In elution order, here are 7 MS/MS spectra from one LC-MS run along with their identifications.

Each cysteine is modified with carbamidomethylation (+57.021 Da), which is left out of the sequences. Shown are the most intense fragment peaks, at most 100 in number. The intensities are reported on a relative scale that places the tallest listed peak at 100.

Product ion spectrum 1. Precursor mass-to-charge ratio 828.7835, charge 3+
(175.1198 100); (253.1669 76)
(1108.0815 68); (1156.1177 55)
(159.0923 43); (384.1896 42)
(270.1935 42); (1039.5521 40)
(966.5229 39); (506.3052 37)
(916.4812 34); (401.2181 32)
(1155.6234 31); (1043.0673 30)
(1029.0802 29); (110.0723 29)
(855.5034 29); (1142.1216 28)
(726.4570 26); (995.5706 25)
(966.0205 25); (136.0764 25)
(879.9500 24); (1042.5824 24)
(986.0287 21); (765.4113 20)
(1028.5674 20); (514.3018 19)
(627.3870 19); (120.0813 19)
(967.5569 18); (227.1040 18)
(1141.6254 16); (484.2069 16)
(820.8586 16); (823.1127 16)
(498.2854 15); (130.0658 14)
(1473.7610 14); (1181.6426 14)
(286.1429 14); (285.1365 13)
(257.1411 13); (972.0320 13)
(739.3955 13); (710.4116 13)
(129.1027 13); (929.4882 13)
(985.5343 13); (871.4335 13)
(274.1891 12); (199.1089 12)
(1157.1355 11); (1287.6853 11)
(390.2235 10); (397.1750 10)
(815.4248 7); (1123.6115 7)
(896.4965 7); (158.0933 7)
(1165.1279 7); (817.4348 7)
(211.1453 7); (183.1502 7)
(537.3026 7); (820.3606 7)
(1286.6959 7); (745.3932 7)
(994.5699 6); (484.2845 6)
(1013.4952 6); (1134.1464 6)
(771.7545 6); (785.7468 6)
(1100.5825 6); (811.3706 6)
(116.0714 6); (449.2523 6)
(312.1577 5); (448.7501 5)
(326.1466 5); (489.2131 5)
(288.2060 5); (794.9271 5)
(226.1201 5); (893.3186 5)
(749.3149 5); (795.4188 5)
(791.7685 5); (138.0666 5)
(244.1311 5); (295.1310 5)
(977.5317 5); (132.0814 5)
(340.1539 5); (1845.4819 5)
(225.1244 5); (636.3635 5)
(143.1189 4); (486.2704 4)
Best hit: LRHFVGWVWYEREVILPER [99%]
Monoisotopic mass: 2483.3226 Da | Precursor error: +2.4 ppm | Measured neutral mass: 2483.329 Da
Interpreted peaks: 175.1198 (y1), 253.1669 (b2-NH3), 1108.0815 (y17++), 1156.1177 (b18++ iso1), 159.0923 (immonium W), 384.1896 (y3-NH3), 270.1935 (b2), 1039.5521 (y16++), 966.5229 (y15++ iso1), 506.3052 (y8++), 916.4812 (y14++), 401.2181 (y3), 1155.6234 (b18++), 110.0723 (immonium H), 855.5034 (y7), 726.4570 (y6), 995.5706 (b8), 966.0205 (y15++), 136.0764 (immonium Y), 879.9500 (b13++), 1042.5824 (b16++), 986.0287 (b15++), 514.3018 (y4), 627.3870 (y5), 120.0813 (immonium F), 227.1040 (internal PE), 823.1127 (p-NH3+++), 498.2854 (b8++), 1473.7610 (b11), 1181.6426 (b9), 285.1365 (internal HF), 257.1411 (internal HF-CO), 710.4116 (b6), 929.4882 (b14++), 871.4335 (b13-NH3++), 199.1089 (internal PE-CO), 390.2235 (b3-NH3), 815.4248 (b12++), 1123.6115 (y9-NH3), 896.4965 (b7), 158.0933 (y1-NH3), 211.1453 (internal LP), 183.1502 (internal LP-CO), 537.3026 (b4-NH3), 1286.6959 (y10-NH3), 745.3932 (y11++), 994.5699 (y8-NH3), 449.2523 (b7++ iso1), 448.7501 (b7++), 794.9271 (y12++), 636.3635 (b5-NH3)

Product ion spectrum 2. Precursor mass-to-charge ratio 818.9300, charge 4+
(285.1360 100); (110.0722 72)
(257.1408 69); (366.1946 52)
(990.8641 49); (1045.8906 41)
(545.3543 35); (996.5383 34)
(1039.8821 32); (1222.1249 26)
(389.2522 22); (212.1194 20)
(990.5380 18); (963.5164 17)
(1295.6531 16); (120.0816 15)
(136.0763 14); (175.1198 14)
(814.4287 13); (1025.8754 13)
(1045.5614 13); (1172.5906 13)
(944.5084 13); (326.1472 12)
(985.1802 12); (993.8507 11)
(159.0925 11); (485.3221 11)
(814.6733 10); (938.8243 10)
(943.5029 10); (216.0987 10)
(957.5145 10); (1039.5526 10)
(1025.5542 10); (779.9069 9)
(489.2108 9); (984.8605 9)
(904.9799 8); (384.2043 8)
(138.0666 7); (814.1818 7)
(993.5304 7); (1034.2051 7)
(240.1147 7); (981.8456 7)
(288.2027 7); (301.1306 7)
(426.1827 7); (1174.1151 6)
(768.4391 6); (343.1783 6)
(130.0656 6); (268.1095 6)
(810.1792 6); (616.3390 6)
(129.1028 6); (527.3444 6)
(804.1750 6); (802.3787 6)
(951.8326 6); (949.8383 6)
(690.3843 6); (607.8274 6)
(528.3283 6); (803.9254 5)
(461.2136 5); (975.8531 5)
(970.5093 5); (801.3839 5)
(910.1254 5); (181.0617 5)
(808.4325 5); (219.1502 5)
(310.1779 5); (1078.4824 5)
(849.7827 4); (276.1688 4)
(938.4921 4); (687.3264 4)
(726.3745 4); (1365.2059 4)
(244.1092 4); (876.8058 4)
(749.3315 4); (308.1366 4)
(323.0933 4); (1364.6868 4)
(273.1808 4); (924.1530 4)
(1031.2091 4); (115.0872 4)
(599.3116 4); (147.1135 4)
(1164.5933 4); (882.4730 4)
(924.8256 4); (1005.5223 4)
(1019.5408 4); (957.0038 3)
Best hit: HFVGWVWYEREVILPERWTQDLRTR via the M+1 peak [90%]
Monoisotopic mass: 3270.6839 Da | Measured neutral mass: 3271.691 Da (M+1 peak)
Interpreted peaks: 285.1360 (b2), 110.0722 (immonium H), 257.1408 (a2), 366.1946 (b3-H2O), 1045.8906 (y24+++ iso1), 545.3543 (y4), 996.5383 (y23+++), 963.5164 (y22+++), 120.0816 (immonium F), 136.0763 (immonium Y), 175.1198 (y1), 814.4287 (p-NH3++++), 1045.5614 (y24+++), 944.5084 (y21+++), 159.0925 (immonium W), 814.6733 (p-NH3++++ iso1), 384.2043 (b3), 814.1818 (p-H2O++++), 343.1783 (internal VGW), 616.3390 (y9++), 527.3444 (y4-H2O), 607.8274 (y9-NH3++), 528.3283 (y4-NH3), 276.1688 (y2), 726.3745 (b6), 244.1092 (internal GW), 273.1808 (y4++), 882.4730 (y20+++)

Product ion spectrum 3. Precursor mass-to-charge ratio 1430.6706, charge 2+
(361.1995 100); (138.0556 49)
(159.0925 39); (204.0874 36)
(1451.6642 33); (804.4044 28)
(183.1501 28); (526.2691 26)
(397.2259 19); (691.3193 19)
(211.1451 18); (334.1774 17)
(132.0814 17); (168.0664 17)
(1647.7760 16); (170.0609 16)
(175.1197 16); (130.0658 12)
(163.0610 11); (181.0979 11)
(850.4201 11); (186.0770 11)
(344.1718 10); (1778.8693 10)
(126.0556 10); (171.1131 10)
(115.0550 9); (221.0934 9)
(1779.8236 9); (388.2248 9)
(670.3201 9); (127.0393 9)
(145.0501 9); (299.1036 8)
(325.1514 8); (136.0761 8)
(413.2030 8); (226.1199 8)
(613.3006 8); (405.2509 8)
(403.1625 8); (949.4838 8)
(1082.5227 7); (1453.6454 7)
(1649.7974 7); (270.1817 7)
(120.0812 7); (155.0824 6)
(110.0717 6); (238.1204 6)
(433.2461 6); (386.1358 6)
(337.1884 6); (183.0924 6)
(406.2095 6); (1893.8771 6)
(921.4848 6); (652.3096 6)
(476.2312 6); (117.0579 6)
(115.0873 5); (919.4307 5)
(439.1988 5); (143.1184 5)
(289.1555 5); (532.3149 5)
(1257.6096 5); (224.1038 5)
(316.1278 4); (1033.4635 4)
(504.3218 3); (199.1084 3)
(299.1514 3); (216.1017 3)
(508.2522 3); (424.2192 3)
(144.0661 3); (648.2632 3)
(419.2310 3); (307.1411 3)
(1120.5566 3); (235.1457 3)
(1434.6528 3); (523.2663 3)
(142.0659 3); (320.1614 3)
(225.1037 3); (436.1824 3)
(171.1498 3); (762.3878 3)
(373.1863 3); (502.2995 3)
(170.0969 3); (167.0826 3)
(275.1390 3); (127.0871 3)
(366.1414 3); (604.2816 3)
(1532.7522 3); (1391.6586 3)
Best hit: PLWESGPTVDMPVPSSFNDISQDWR [99%]
Monoisotopic mass: 2859.3174 Da | Precursor error: +3.2 ppm | Measured neutral mass: 2859.327 Da
Interpreted peaks: 361.1995 (y2), 159.0925 (immonium W), 1451.6642 (y12), 804.4044 (y6), 183.1501 (a2), 526.2691 (b4), 397.2259 (b3), 691.3193 (y5), 211.1451 (b2), 1647.7760 (y14), 175.1197 (y1), 181.0979 (internal PT-H2O), 850.4201 (b8-H2O), 344.1718 (y2-NH3), 171.1131 (internal PT-CO), 670.3201 (b6), 413.2030 (internal PTVD), 613.3006 (b5), 403.1625 (internal WES), 949.4838 (b9-H2O), 1082.5227 (b10), 120.0812 (immonium F), 155.0824 (internal GP), 652.3096 (b6-H2O), 476.2312 (y3), 919.4307 (y7), 316.1278 (internal WE), 199.1084 (internal PT), 508.2522 (b4-H2O), 648.2632 (internal PSSFND), 436.1824 (internal SSFN), 127.0871 (internal GP-CO), 604.2816 (y4)

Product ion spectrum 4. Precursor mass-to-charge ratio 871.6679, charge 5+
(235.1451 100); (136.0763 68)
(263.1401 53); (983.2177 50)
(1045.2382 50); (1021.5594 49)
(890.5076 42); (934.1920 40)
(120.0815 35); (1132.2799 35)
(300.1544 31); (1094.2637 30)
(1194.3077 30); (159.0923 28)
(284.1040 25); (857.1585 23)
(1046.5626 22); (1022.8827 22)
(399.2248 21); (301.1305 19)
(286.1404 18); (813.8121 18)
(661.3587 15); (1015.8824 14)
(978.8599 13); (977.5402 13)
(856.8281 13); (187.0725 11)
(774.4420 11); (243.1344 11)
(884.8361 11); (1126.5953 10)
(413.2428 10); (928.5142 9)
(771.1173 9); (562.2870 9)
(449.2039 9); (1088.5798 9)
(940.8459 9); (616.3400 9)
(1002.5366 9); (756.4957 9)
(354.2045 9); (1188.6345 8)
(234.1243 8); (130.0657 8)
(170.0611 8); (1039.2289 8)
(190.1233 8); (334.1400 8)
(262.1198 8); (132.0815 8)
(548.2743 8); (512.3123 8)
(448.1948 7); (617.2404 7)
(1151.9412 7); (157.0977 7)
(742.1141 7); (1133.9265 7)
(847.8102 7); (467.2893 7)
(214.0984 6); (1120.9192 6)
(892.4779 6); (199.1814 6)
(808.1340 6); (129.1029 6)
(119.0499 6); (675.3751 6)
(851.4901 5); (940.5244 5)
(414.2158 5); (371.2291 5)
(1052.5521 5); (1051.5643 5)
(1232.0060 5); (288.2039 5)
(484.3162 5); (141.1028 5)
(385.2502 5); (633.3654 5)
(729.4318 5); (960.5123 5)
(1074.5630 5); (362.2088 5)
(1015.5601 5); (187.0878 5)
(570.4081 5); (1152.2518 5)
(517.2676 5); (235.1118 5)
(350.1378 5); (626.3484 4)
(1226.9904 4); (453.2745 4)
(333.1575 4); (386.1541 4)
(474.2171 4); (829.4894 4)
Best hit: YVVGELIWNFADFMTEQSPTRVLGNKKGIFTRQRQPK [99%]
Monoisotopic mass: 4353.2845 Da | Precursor error: +4.3 ppm | Measured neutral mass: 4353.303 Da
Interpreted peaks: 235.1451 (a2), 136.0763 (immonium Y), 263.1401 (b2), 983.2177 (y25+++), 1045.2382 (y27+++), 1021.5594 (y26+++), 890.5076 (y23+++), 934.1920 (y24+++), 120.0815 (immonium F), 1132.2799 (y29+++), 1094.2637 (y28+++), 1194.3077 (y30+++), 159.0923 (immonium W), 857.1585 (y22+++ iso1), 399.2248 (internal VGEL), 301.1305 (internal WN), 286.1404 (internal VGE), 813.8121 (y21+++), 661.3587 (b6), 856.8281 (y22+++), 187.0725 (internal GE), 774.4420 (b7), 243.1344 (internal EL), 413.2428 (internal GELI), 771.1173 (y20+++), 354.2045 (y8+++), 234.1243 (internal NF-CO), 334.1400 (internal FAD), 262.1198 (internal NF), 548.2743 (b5), 157.0977 (internal VG), 742.1141 (y19+++), 129.1029 (y1-H2O), 414.2158 (internal IWN), 1232.0060 (y31+++), 633.3654 (a6), 960.5123 (b8), 1074.5630 (b9), 362.2088 (b3), 333.1575 (internal NFA), 829.4894 (y14++)

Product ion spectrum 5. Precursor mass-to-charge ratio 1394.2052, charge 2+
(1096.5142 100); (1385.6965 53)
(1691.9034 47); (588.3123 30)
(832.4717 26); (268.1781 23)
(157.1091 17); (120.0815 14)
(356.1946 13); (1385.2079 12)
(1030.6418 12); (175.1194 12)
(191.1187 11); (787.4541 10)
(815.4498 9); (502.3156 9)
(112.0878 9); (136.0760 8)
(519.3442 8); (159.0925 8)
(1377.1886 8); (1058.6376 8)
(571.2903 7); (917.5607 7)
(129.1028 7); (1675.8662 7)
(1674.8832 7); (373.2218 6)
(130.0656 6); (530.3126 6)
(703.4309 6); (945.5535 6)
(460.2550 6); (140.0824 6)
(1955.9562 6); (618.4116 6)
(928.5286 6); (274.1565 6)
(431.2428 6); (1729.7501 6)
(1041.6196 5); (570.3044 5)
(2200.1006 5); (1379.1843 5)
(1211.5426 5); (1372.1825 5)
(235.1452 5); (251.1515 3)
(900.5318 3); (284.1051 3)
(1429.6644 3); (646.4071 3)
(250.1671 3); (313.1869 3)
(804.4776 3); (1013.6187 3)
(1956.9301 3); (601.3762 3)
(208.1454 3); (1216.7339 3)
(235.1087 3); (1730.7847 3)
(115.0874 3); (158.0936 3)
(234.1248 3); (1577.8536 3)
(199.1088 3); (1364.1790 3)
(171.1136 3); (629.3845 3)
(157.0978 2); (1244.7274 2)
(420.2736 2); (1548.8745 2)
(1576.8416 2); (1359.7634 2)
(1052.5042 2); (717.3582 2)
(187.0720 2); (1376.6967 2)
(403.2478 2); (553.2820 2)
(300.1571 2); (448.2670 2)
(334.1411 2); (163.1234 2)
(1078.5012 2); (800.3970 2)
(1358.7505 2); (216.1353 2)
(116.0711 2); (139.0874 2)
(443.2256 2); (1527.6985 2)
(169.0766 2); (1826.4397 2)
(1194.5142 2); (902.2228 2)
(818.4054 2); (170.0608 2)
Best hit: RKYVVGELIWNFADFMTEQSPTR [99%]
Monoisotopic mass: 2786.3850 Da | Precursor error: +3.9 ppm | Measured neutral mass: 2786.396 Da
Interpreted peaks: 1096.5142 (y9), 1385.6965 (p-NH3++), 1691.9034 (b14), 588.3123 (y5), 832.4717 (b7), 268.1781 (b2-NH3), 157.1091 (y1-H2O), 120.0815 (immonium F), 356.1946 (y3-NH3), 1385.2079 (p-H2O++), 1030.6418 (a9), 175.1194 (y1), 815.4498 (b7-NH3), 112.0878 (immonium R-NH3), 136.0760 (immonium Y), 159.0925 (immonium W), 1058.6376 (b9), 571.2903 (y5-NH3), 917.5607 (a8), 129.1028 (internal VG-CO), 1674.8832 (b14-NH3), 373.2218 (y3), 530.3126 (b4-NH3), 703.4309 (b6), 945.5535 (b8), 460.2550 (y4), 1955.9562 (y16), 618.4116 (a5), 928.5286 (b8-NH3), 431.2428 (b3-NH3), 1729.7501 (y14), 1041.6196 (b9-NH3), 570.3044 (y5-H2O), 2200.1006 (b18), 1211.5426 (y10), 1429.6644 (y12), 646.4071 (b5), 804.4776 (a7), 1216.7339 (a10), 158.0936 (y1-NH3), 199.1088 (internal PT), 171.1136 (internal PT-CO), 629.3845 (b5-NH3), 157.0978 (internal VG), 1244.7274 (b10), 420.2736 (a3), 1359.7634 (b11 iso1), 717.3582 (y6), 187.0720 (internal GE), 300.1571 (internal GEL), 448.2670 (b3), 334.1411 (internal FAD), 1078.5012 (y9-H2O), 800.3970 (y7-H2O), 1358.7505 (b11), 443.2256 (y4-NH3), 1194.5142 (y10-NH3), 818.4054 (y7)

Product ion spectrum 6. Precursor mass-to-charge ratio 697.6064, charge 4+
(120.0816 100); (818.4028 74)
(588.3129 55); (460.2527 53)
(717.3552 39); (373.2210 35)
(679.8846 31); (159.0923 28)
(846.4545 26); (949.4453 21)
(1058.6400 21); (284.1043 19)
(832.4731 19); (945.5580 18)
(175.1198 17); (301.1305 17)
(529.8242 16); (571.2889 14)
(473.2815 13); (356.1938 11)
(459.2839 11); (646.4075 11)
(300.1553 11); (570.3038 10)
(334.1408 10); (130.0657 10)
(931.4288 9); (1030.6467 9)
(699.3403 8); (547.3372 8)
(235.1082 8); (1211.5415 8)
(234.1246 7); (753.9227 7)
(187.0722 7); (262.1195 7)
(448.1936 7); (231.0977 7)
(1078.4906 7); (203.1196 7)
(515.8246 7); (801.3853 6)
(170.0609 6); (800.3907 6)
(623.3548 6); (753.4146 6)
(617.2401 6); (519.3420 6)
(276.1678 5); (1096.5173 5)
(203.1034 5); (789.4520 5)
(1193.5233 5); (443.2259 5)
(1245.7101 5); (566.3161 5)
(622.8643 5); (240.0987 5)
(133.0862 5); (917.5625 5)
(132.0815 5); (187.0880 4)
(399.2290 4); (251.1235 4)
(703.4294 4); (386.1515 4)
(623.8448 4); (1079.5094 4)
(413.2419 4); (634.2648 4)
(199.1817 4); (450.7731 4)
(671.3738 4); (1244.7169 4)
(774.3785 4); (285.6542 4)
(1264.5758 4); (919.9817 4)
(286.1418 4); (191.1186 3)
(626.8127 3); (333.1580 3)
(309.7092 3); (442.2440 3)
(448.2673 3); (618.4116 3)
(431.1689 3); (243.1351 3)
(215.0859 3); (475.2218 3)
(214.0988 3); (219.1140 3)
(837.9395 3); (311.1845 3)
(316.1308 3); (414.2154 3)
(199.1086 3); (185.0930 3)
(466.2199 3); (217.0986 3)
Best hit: RKYVVGELIWNFADFMTEQSPTR [99%]
Monoisotopic mass: 2786.3850 Da | Precursor error: +4.1 ppm | Measured neutral mass: 2786.396 Da
Interpreted peaks: 120.0816 (immonium F), 818.4028 (y7), 588.3129 (y5), 460.2527 (y4), 717.3552 (y6), 373.2210 (y3), 679.8846 (b11++), 159.0923 (immonium W), 846.4545 (b14++), 949.4453 (y8), 1058.6400 (b9), 832.4731 (b7), 945.5580 (b8), 175.1198 (y1), 301.1305 (internal WN), 529.8242 (b9++), 571.2889 (y5-NH3), 473.2815 (b8++), 356.1938 (y3-NH3), 646.4075 (b5), 300.1553 (internal GEL), 570.3038 (y5-H2O), 334.1408 (internal FAD), 931.4288 (y8-H2O), 1030.6467 (a9), 699.3403 (y6-H2O), 547.3372 (b4), 1211.5415 (y10), 234.1246 (internal NF-CO), 753.9227 (b12++ iso1), 187.0722 (internal GE), 262.1195 (internal NF), 231.0977 (internal TE), 800.3907 (y7-H2O), 753.4146 (b12++), 519.3420 (a4), 276.1678 (y2), 1096.5173 (y9), 203.1034 (internal TE-CO), 1193.5233 (y10-H2O), 443.2259 (y4-NH3), 1245.7101 (b10 iso1), 622.8643 (b10++), 917.5625 (a8), 703.4294 (b6), 413.2419 (internal GELI), 671.3738 (b11-NH3++), 1244.7169 (b10), 285.6542 (y5-H2O++), 1264.5758 (y11-H2O), 919.9817 (b15++), 286.1418 (internal VGE), 191.1186 (internal FA-CO), 333.1580 (internal NFA), 442.2440 (y4-H2O), 448.2673 (b3), 618.4116 (a5), 243.1351 (internal EL), 475.2218 (y8++), 219.1140 (internal FA), 837.9395 (b14-NH3++), 414.2154 (internal IWN), 199.1086 (internal PT), 185.0930 (internal SP), 466.2199 (y8-H2O++)

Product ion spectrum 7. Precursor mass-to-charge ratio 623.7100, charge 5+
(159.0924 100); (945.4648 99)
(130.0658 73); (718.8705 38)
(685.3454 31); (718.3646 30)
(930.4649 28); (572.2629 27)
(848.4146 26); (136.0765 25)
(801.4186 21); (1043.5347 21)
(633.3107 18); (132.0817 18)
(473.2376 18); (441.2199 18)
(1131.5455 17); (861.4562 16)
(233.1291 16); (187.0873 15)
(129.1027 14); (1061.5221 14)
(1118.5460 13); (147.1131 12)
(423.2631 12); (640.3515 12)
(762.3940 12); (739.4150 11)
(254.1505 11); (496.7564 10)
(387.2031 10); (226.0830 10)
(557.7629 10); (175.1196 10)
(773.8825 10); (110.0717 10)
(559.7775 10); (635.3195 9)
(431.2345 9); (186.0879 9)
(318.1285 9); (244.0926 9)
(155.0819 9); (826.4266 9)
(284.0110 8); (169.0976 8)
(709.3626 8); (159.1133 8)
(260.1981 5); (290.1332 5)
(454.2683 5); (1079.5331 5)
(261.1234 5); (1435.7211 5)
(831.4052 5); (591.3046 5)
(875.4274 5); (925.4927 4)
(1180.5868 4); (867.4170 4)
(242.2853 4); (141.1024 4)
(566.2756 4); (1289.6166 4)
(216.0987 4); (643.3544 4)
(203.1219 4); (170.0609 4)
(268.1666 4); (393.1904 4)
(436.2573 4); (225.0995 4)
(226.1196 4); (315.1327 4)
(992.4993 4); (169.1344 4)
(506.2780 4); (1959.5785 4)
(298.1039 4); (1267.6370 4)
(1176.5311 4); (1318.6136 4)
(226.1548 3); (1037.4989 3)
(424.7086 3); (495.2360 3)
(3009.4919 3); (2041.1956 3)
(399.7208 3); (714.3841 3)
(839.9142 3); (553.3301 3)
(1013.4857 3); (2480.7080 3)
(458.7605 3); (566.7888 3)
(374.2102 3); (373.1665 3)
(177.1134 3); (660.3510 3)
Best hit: DKNHPAVVMWSVANEPASHLESAGYYLK via the M+1 peak [90%]
Monoisotopic mass: 3112.5077 Da | Measured neutral mass: 3113.514 Da (M+1 peak)
Interpreted peaks: 159.0924 (immonium W), 718.8705 (b13++ iso1), 718.3646 (b13++), 930.4649 (y8), 136.0765 (immonium Y), 801.4186 (y7), 1043.5347 (y9), 633.3107 (b11++), 861.4562 (b8), 129.1027 (y1-H2O), 1061.5221 (y19++), 147.1131 (y1), 423.2631 (y3), 762.3940 (b7), 496.7564 (b9++), 773.8825 (y14-H2O++), 110.0717 (immonium H), 635.3195 (internal PASHLE), 431.2345 (b8++), 709.3626 (b13-H2O++), 260.1981 (y2), 1435.7211 (b13), 831.4052 (b15-NH3++), 875.4274 (y16++), 216.0987 (internal SAG), 643.3544 (y5), 268.1666 (internal PAV), 393.1904 (internal PASH), 226.1196 (b2-H2O), 315.1327 (internal ANE), 992.4993 (b9), 506.2780 (internal PASHL), 1267.6370 (y11), 495.2360 (b4), 714.3841 (y6), 839.9142 (b15++)

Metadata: Species sampled: Homo sapiens. Protein cleavage by trypsin. Which fragmentation method? HCD.